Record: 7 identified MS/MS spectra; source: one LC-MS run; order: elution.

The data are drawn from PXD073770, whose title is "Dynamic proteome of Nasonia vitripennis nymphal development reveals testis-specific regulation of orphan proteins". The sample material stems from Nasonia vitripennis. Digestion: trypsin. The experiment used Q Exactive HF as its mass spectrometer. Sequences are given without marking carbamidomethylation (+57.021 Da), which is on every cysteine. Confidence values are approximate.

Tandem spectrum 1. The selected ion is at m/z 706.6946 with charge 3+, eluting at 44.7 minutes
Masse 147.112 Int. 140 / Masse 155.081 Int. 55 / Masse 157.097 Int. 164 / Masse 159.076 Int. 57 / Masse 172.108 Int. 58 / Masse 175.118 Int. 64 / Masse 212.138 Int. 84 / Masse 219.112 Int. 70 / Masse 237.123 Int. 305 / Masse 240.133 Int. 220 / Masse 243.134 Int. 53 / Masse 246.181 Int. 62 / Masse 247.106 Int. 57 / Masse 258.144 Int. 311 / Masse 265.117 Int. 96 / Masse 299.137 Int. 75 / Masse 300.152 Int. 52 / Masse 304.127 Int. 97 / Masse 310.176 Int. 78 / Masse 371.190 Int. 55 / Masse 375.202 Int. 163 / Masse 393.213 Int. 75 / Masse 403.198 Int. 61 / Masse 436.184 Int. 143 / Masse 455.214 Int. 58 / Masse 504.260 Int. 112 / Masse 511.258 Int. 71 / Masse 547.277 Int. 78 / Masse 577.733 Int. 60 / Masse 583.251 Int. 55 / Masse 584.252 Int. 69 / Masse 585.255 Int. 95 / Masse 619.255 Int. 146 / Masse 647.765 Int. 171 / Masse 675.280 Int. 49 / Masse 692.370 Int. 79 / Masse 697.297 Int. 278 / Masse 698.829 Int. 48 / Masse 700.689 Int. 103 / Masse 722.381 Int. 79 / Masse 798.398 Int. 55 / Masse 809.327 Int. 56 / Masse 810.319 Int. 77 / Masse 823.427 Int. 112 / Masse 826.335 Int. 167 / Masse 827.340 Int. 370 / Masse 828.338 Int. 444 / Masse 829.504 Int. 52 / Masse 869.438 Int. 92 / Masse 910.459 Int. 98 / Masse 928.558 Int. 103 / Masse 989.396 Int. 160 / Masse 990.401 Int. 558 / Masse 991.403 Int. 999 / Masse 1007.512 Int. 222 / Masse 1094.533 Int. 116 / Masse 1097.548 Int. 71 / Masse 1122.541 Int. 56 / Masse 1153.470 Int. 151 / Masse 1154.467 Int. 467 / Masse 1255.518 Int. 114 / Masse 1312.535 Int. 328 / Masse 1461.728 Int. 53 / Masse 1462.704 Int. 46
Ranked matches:
  QASLEKPLEDPSTGNQIYK: 90%
Formula: C92H148N24O33
Monoisotopic mass: 2117.0641 Da
Bond coverage: 8 of 18
From protein: V-type proton ATPase subunit a (100121052, A0A7M7G590)
Protein's organism: Nasonia vitripennis
Observed mass: 2117.062 Da
Order taken from the database: Q1-K6, P7-E9, G14-I17
Labelled peaks: y1 = 147.112; y2 = 310.176; y6 = 722.381; y7 = 823.427; y8 = 910.459; y9 = 1007.512; y9++ = 504.260; y10 = 1122.541; y13 = 1461.728; b10-NH3 = 1094.533; b10-H2O++ = 547.277; a2 = 172.108; precursor-H2O+++ = 700.689
Likely co-fragmented peptide: VGTYYENFCEK [z=2] - b2 = 157.097; b3 = 258.144; y3 = 436.184; y4 = 583.251; y5 = 697.297; y6 = 826.335; y7 = 989.396

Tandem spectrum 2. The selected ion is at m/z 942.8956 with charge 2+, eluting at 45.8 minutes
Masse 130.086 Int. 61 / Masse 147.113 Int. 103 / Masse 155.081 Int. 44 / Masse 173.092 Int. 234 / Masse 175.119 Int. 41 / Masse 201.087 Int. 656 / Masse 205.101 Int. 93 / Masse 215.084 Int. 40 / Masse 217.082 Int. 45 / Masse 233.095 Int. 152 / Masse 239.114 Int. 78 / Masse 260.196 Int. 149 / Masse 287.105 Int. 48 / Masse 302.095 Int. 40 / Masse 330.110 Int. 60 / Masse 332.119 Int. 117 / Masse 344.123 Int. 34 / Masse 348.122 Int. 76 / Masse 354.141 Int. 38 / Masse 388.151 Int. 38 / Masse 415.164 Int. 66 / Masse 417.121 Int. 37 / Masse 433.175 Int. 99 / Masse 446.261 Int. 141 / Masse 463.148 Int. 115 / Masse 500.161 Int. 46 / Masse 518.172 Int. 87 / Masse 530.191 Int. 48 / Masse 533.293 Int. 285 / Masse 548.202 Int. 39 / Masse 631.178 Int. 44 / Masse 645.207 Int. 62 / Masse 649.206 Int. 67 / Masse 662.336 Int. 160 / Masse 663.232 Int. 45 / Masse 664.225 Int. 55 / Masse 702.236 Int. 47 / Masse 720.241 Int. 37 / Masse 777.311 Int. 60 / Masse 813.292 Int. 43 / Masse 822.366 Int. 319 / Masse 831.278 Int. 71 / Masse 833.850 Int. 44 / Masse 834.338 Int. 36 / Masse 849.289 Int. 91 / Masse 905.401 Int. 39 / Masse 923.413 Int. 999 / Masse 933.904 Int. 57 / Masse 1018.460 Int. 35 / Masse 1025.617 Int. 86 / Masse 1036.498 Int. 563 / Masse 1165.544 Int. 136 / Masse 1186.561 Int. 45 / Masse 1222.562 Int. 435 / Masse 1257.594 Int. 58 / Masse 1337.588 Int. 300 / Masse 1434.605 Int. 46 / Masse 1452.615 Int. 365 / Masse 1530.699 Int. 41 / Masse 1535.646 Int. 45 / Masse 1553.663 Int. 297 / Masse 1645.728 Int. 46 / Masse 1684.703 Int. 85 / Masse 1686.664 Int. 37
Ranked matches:
  AEMTDDGEITCESGELK: 99%
Formula: C74H121N19O34S2
Monoisotopic mass: 1883.7765 Da
Bond coverage: 14 of 16
Observed mass: 1883.777 Da
Order taken from the database: A1-E2, G14-E15
Labelled peaks: y1 = 147.113; y2 = 260.196; y4 = 446.261; y5 = 533.293; y6 = 662.336; y7 = 822.366; y8 = 923.413; y9 = 1036.498; y10 = 1165.544; y11 = 1222.562; y12 = 1337.588; y13 = 1452.615; y14 = 1553.663; y15 = 1684.703; b2 = 201.087; b4 = 433.175; b5 = 548.202; b6 = 663.232; b8 = 849.289; y1-NH3 = 130.086; y8-H2O = 905.401; y13-H2O = 1434.605; y14-H2O = 1535.646; y15-H2O++ = 833.850; y15-NH3++ = 834.338; b4-H2O = 415.164; b5-H2O = 530.191; b7-H2O = 702.236; b8-H2O = 831.278; a2 = 173.092; int. MT-CO = 205.101; int. MT-H2O = 215.084; int. TD = 217.082; int. MT = 233.095; int. MTD-H2O = 330.110; int. MTD = 348.122; int. MTDD = 463.148

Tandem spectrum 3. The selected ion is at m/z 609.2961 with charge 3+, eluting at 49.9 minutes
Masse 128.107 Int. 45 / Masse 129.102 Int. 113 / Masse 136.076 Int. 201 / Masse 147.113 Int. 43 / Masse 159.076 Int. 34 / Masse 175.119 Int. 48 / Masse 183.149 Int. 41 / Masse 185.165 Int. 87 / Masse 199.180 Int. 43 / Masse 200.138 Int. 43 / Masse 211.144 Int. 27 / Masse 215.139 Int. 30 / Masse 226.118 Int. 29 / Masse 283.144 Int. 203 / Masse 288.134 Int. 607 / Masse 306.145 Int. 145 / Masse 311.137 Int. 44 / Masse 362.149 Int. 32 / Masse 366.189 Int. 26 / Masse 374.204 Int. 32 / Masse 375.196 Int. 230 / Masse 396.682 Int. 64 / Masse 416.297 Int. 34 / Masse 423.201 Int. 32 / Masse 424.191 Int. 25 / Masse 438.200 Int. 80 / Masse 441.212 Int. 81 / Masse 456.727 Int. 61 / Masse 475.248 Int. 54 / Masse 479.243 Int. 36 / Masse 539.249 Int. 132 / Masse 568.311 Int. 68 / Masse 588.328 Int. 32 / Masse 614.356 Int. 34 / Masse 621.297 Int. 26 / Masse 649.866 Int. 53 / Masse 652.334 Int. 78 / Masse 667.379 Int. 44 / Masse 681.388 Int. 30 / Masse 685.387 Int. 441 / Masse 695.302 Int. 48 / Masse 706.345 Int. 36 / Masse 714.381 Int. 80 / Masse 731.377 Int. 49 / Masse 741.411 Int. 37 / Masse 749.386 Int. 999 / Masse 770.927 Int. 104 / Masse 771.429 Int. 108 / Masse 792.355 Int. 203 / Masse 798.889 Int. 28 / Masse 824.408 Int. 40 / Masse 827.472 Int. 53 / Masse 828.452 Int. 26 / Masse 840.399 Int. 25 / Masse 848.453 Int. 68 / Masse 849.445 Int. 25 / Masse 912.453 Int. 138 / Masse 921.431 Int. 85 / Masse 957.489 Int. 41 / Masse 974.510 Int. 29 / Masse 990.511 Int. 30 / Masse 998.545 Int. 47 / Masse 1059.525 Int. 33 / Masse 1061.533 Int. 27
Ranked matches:
  KSIDFDSQLPSGMSGEK: 90%
Formula: C77H124N20O29S
Monoisotopic mass: 1824.8564 Da
Bond coverage: 5 of 16
Observed mass: 1824.866 Da
Order taken from the database: K1-D6, S7-Q8, S11-E16
Labelled peaks: y1 = 147.113; y7 = 695.302; y8 = 792.355; y8++ = 396.682; b6 = 706.345; b8 = 921.431; y1-H2O = 129.102
Likely co-fragmented peptide: GTFYPLTGM[Oxidation]SK [z=2] - b2 = 159.076; b3 = 306.145; y4 = 438.200; y5 = 539.249; y6 = 652.334; y7 = 749.386; y8 = 912.453; y9 = 1059.525

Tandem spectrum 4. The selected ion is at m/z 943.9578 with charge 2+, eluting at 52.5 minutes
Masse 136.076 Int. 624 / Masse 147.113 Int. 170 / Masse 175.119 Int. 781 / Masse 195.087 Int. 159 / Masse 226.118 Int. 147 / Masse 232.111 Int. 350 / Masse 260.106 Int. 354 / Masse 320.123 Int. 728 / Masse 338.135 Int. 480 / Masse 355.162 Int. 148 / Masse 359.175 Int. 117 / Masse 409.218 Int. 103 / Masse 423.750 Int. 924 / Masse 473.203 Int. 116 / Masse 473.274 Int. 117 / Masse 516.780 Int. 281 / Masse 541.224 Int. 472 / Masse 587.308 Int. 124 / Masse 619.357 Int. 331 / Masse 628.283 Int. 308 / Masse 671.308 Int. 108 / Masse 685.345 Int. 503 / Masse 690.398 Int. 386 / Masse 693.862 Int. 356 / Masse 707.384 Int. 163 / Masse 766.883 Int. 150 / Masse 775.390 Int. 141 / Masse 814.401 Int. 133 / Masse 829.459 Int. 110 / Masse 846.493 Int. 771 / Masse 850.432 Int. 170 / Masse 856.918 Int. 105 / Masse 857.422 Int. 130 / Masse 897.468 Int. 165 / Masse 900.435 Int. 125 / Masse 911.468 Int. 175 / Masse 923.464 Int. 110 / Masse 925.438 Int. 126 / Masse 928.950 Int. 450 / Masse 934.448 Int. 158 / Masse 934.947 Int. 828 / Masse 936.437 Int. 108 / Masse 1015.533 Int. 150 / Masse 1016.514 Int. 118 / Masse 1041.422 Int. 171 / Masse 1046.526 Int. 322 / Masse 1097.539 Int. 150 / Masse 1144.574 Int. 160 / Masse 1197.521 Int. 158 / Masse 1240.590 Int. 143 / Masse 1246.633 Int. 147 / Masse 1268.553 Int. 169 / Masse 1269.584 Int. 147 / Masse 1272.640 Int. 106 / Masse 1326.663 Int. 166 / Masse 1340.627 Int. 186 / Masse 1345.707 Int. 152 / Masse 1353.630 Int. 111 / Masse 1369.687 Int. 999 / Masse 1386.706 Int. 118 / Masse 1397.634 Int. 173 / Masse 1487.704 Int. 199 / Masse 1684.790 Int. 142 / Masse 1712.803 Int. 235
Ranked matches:
  SSYYPQEADRAPLSFR: 99%
Formula: C84H123N23O27
Monoisotopic mass: 1885.8959 Da
Bond coverage: 10 of 15
Observed mass: 1885.901 Da
Order taken from the database: P5-E7, A8-D9, P12-L13, S14-F15
Labelled peaks: y1 = 175.119; y3 = 409.218; y5 = 619.357; y6 = 690.398; y7 = 846.493; y9++ = 516.780; y12 = 1386.706; y12++ = 693.862; y13++ = 775.390; y14++ = 856.918; y15++ = 900.435; b3 = 338.135; b9 = 1041.422; b10 = 1197.521; b11 = 1268.553; b15 = 1712.803; y7-NH3 = 829.459; y9-NH3 = 1015.533; y10-NH3 = 1144.574; y11-NH3 = 1272.640; y12-NH3 = 1369.687; y12-NH3++ = 685.345; y13-NH3++ = 766.883; b3-H2O = 320.123; a15 = 1684.790; precursor-H2O++ = 934.947; int. PQ = 226.118; int. PQE = 355.162; int. PQEAD = 541.224; imm(Y) = 136.076; y14++ M+1 = 857.422

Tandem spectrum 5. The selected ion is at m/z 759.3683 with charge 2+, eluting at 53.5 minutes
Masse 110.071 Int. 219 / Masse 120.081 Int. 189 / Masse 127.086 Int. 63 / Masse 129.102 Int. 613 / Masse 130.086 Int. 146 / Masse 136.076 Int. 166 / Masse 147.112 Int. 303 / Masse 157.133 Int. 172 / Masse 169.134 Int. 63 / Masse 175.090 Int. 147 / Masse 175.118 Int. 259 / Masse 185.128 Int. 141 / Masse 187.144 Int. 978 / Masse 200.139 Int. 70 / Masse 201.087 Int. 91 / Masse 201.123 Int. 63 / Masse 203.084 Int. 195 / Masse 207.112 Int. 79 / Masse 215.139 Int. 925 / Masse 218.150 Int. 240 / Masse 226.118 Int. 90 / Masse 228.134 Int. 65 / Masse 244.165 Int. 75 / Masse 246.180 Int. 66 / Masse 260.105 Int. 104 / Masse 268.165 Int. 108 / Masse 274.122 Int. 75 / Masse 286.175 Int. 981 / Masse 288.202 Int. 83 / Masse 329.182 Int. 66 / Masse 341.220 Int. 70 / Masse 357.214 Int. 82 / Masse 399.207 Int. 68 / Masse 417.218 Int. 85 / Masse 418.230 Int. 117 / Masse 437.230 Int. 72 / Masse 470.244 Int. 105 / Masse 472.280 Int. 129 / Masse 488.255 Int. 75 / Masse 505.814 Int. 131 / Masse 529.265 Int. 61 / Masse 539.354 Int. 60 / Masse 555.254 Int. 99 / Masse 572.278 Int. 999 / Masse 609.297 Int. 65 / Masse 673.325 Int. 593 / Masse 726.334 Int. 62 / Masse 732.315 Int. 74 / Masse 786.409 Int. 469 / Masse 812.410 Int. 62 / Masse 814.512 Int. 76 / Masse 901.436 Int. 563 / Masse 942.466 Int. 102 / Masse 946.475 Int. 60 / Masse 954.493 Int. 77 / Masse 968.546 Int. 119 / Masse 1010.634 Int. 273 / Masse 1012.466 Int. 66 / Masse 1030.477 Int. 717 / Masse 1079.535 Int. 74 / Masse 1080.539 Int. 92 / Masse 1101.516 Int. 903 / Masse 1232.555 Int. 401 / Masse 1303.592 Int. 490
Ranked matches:
  TLAMAEDLTPNGER: 99%
Formula: C62H104N18O24S
Monoisotopic mass: 1516.7192 Da
Bond coverage: 9 of 13
From protein: Pyruvate carboxylase (100115516, A0A7M7TEM9)
Protein's organism: Nasonia vitripennis
Observed mass: 1516.722 Da
Order taken from the database: T1-L2, P10-E13
Labelled peaks: y1 = 175.118; y5 = 572.278; y6 = 673.325; y7 = 786.409; y8 = 901.436; y9 = 1030.477; y10 = 1101.516; y11 = 1232.555; y12 = 1303.592; b2 = 215.139; b3 = 286.175; b4 = 417.218; b5 = 488.255; b7 = 732.315; y5-NH3 = 555.254; y9-H2O = 1012.466; b3-H2O = 268.165; b4-H2O = 399.207; b5-H2O = 470.244; a2 = 187.144; int. LA-CO = 157.133; int. AM-CO = 175.090; int. LA = 185.128; int. AE = 201.087; int. AM = 203.084; int. AMA = 274.122

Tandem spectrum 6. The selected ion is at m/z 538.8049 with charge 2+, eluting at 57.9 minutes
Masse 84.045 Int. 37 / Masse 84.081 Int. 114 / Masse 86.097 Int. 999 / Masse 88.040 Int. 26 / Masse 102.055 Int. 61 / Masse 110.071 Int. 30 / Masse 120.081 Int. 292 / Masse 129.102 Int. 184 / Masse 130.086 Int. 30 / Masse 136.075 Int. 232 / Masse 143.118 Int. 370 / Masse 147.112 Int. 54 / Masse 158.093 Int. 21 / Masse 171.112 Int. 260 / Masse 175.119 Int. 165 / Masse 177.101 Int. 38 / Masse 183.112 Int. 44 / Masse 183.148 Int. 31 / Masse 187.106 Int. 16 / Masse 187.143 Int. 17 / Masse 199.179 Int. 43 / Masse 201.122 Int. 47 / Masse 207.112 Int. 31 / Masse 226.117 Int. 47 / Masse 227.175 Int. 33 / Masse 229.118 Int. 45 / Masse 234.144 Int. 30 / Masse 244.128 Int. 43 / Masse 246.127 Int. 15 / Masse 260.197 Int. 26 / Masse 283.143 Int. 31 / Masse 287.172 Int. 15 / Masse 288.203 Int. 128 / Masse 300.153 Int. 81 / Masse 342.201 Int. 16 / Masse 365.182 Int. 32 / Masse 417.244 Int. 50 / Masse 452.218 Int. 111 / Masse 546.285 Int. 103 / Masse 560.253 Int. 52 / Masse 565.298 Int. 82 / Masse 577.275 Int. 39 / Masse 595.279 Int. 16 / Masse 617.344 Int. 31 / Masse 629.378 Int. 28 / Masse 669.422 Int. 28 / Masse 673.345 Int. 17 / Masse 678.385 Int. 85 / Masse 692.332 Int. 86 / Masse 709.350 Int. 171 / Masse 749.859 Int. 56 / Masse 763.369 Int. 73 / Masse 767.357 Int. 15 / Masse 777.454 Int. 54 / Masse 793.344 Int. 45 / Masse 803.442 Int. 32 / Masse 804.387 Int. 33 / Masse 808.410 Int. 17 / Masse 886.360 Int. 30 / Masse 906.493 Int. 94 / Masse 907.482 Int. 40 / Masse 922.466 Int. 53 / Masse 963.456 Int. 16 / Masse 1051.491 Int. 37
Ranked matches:
  AVEVLISMSK: 99%
Formula: C47H85N11O15S
Monoisotopic mass: 1075.5947 Da
Bond coverage: 8 of 9
From protein: T-complex protein 1 subunit delta (100118805, A0A7M7G3I7)
Protein's organism: Nasonia vitripennis
Observed mass: 1075.595 Da
Order taken from the database: A1-V2
Labelled peaks: y1 = 147.112; y2 = 234.144; y3 = 365.182; y4 = 452.218; y5 = 565.298; y6 = 678.385; y7 = 777.454; y8 = 906.493; b2 = 171.112; b3 = 300.153; y1-H2O = 129.102; y1-NH3 = 130.086; a2 = 143.118; int. IS-H2O = 183.112; int. LI-CO = 199.179; int. IS = 201.122; int. LI = 227.175; int. VE = 229.118; int. EVL = 342.201; imm(E-H2O) = 84.045; imm(K-NH3) = 84.081; imm(L/I) = 86.097; imm(E) = 102.055

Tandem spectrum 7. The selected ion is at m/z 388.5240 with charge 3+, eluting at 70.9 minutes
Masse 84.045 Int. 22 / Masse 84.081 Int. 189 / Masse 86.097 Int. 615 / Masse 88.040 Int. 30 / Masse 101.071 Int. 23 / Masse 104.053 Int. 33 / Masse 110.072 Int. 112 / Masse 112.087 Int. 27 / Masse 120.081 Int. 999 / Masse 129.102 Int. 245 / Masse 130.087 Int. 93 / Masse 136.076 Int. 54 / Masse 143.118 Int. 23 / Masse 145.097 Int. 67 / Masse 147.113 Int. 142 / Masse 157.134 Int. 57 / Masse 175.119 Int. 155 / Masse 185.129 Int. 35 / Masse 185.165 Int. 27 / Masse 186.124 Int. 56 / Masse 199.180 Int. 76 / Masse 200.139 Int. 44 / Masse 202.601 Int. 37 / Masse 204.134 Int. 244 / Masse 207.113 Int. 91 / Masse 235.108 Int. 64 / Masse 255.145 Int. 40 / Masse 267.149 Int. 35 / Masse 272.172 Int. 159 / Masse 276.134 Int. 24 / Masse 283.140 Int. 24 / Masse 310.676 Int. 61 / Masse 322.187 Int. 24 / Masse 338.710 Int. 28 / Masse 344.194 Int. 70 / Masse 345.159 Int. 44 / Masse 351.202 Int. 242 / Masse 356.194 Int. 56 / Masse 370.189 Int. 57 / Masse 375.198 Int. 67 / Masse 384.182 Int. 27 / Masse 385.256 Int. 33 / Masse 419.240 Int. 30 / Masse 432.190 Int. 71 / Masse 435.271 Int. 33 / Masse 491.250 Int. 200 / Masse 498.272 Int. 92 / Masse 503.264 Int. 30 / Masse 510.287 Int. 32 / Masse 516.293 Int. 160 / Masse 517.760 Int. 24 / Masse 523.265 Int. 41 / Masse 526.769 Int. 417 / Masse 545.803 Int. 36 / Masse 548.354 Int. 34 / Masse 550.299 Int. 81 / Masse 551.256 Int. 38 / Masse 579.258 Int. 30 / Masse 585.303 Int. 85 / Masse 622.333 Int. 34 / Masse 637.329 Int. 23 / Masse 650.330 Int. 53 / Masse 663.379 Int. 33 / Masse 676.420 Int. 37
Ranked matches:
  DKGMFSFFGK: 99%
Formula: C55H78N12O14S
Monoisotopic mass: 1162.5481 Da
Bond coverage: 6 of 9
Observed mass: 1162.550 Da
Order taken from the database: D1-M4
Labelled peaks: y1 = 147.113; y2 = 204.134; y3 = 351.202; y4 = 498.272; y5 = 585.303; b4 = 432.190; b5 = 579.258; y1-H2O = 129.102; y1-NH3 = 130.087; y2-H2O = 186.124; b3-H2O = 283.140; a1 = 88.040; imm(K-NH3) = 84.081; imm(M) = 104.053; imm(F) = 120.081